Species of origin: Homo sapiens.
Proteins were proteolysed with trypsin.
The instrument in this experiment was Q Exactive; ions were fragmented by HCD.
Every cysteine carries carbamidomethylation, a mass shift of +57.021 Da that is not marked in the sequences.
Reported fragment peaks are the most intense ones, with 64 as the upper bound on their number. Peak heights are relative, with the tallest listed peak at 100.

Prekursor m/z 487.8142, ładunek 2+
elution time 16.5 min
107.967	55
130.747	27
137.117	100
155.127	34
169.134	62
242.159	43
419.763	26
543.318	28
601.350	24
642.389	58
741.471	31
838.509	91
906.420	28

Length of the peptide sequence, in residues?
Its length is 9 residues.

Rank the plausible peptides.
K(+8)PVVSTISK(+8) (0.99)

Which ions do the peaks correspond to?
155.127: y1; 242.159: y2; 543.318: y5; 642.389: y6; 741.471: y7; 838.509: y8; 419.763: y8++; 137.117: y1-H2O

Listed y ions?
y1, y2, y5, y6, y7 and y8.

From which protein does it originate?
Cystine/glutamate transporter (SLC7A11, Q9UPY5), residues 4 to 12.

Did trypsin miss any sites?
None were missed.

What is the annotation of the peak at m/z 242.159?
Ion: y2. m/z: 242.159. Corresponds to the last 2 residues (SK), charge 1+.